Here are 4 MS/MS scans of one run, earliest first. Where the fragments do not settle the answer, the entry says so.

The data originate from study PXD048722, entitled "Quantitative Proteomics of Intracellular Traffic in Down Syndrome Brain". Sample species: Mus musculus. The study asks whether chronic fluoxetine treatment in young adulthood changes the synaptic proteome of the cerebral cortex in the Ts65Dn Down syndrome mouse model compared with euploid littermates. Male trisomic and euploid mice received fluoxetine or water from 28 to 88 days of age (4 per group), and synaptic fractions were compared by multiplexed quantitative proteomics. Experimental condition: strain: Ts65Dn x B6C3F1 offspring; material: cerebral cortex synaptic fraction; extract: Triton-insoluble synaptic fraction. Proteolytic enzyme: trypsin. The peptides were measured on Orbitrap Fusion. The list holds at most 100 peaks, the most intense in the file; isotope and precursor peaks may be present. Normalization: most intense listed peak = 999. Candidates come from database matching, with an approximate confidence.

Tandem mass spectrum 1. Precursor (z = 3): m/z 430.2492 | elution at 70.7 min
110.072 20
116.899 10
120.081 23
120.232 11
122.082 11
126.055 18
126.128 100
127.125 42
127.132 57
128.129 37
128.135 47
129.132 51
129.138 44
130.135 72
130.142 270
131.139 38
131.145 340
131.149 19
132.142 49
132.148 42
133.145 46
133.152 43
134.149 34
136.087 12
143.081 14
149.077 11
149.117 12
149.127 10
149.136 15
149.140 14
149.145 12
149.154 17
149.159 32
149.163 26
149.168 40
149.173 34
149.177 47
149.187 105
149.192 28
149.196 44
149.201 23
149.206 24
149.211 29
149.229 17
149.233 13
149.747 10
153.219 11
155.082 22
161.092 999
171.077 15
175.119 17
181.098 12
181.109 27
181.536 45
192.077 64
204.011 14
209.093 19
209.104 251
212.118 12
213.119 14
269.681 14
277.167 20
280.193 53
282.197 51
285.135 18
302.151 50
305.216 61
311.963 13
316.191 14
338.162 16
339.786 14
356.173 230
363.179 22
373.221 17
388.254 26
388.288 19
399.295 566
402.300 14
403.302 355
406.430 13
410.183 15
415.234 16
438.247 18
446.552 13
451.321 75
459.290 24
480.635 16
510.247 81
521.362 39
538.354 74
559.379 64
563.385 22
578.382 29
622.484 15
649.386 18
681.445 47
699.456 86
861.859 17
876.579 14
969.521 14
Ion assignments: immonium H (110.072); immonium F (120.081); tag reporter (126.128); tag reporter (127.125); tag reporter (127.132); tag reporter (128.129); tag reporter (128.135); tag reporter (129.132); tag reporter (129.138); tag reporter (130.135); tag reporter (130.142); tag reporter (131.139); tag reporter (131.145); tag reporter (131.149); tag reporter (132.142); tag reporter (132.148); tag reporter (133.145); tag reporter (133.152); tag reporter (134.149); a2 (181.109); b2 (209.104); y2²⁺ (269.681); tag ion (305.216); b3-H2O (338.162); b3 (356.173); y1 (451.321); b5 (510.247); y2 (538.354); y3-NH3 (649.386)
Match: AHFPGLQSK[TMTpro] [0.98]
Chemical formula: C53[13C]7H94N14[15N]2O15; Precursor error: -0.2 ppm; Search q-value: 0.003; Measured neutral mass: 1287.726 Da; Order not fixed by the main ion series: A1-H2, P4-G5, L6-Q7

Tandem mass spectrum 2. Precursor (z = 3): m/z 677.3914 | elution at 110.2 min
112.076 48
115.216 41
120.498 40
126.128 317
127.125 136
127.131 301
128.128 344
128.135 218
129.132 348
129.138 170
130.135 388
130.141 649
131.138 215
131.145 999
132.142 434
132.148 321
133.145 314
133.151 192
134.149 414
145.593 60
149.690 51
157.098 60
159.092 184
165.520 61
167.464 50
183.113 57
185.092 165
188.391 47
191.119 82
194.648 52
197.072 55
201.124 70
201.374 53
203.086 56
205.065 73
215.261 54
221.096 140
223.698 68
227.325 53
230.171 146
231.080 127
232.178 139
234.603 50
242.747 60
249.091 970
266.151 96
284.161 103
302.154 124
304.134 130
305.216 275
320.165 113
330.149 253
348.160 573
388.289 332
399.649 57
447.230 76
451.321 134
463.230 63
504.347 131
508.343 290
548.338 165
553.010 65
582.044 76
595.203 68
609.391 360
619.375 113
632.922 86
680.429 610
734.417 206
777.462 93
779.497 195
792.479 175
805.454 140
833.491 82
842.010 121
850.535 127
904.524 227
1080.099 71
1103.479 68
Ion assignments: tag reporter (126.128); tag reporter (127.125); tag reporter (127.131); tag reporter (128.128); tag reporter (128.135); tag reporter (129.132); tag reporter (129.138); tag reporter (130.135); tag reporter (130.141); tag reporter (131.138); tag reporter (131.145); tag reporter (132.142); tag reporter (132.148); tag reporter (133.145); tag reporter (133.151); tag reporter (134.149); immonium W (159.092); internal TV-H2O (183.113); b2-CH4SO (185.092); internal TV (201.124); a2 (221.096); b2-H2O (231.080); b2 (249.091); b3-CH4SO (284.161); tag ion (305.216); a3 (320.165); b3-H2O (330.149); b3 (348.160); b4 (447.230); y1 (451.321); internal K[TMTpro]A (504.347); y2 (508.343); internal DK[TMTpro] (548.338); y3 (609.391); internal DK[TMTpro]A (619.375); y7-H2O²⁺ (632.922); y4 (680.429); internal WDK[TMTpro] (734.417); y5 (779.497); y9²⁺ (792.479); internal WDK[TMTpro]A (805.454); y10-NH3²⁺ (833.491); y10²⁺ (842.010); y6 (850.535)
Match: M[Oxidation]TVVWDK[TMTpro]AVATGK[TMTpro] [0.99]
Chemical formula: C79[13C]14H154N18[15N]4O25S; Precursor error: -0.2 ppm; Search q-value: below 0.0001; Measured neutral mass: 2029.152 Da; Order not fixed by the main ion series: M1-T2, W5-K7

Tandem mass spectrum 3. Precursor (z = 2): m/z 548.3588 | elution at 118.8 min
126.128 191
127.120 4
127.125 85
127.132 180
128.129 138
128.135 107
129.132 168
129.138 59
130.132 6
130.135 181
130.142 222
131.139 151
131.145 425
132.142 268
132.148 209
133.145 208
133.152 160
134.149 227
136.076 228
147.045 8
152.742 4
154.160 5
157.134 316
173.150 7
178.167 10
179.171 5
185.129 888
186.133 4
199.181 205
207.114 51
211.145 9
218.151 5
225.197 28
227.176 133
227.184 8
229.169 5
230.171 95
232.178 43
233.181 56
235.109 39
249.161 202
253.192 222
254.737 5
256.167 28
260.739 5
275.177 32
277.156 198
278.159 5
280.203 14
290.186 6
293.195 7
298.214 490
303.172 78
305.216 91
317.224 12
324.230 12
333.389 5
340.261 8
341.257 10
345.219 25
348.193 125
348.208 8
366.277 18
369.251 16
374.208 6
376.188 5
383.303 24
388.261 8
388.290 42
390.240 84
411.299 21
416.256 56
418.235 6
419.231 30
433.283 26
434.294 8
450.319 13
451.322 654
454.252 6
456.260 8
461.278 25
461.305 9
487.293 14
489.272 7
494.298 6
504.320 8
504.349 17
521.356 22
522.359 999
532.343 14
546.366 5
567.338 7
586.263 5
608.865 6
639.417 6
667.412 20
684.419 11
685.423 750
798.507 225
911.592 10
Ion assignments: tag reporter (126.128); tag reporter (127.120); tag reporter (127.125); tag reporter (127.132); tag reporter (128.129); tag reporter (128.135); tag reporter (129.132); tag reporter (129.138); tag reporter (130.132); tag reporter (130.135); tag reporter (130.142); tag reporter (131.139); tag reporter (131.145); tag reporter (132.142); tag reporter (132.148); tag reporter (133.145); tag reporter (133.152); tag reporter (134.149); immonium Y (136.076); a2 (157.134); b2 (185.129); b2 M+1 (186.133); internal IL-CO (199.181); internal YA-CO (207.114); internal IL (227.176); internal YA (235.109); internal LY-CO (249.161); internal LY (277.156); internal LY M+1 (278.159); b3-H2O (280.203); b3 (298.214); tag ion (305.216); internal LYA (348.193); a4 (383.303); internal ILY (390.240); b4 (411.299); y1-NH3 (434.294); y1 (451.322); internal AILY (461.278); y2-H2O (504.349); y2 (522.359); y3-H2O (667.412); y3 (685.423); y4 (798.507); y5 (911.592)
Match: LAILYAK[TMTpro] [0.98]
Chemical formula: C47[13C]7H91N9[15N]2O12; Precursor error: +0.6 ppm; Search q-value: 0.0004; Measured neutral mass: 1094.703 Da; Order not fixed by the main ion series: L1-A2

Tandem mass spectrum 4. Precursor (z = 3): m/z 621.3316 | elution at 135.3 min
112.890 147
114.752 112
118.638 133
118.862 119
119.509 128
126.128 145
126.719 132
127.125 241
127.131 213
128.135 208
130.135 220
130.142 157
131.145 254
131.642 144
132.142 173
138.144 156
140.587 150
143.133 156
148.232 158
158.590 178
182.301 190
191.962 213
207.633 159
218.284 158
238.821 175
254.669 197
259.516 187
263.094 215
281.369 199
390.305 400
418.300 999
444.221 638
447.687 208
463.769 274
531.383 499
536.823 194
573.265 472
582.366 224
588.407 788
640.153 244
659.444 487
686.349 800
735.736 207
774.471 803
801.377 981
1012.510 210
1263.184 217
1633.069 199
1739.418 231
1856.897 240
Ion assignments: tag reporter (126.128); tag reporter (127.125); tag reporter (127.131); tag reporter (128.135); tag reporter (130.135); tag reporter (130.142); tag reporter (131.145); tag reporter (132.142); a1 (390.305); b1 (418.300); y4 (444.221); b2 (531.383); y5 (573.265); b3 (588.407); b4 (659.444); y6 (686.349); b5 (774.471); y7 (801.377)
Match: [TMTpro]-ILGADTSVDLEET[Dehydrated]GR [0.55] / [TMTpro]-ILGADTSVDLEE[Dehydrated]TGR [0.30] / another sequence or form [0.15]
These differ only in where the modification sits.
Measured neutral mass: 1860.973 Da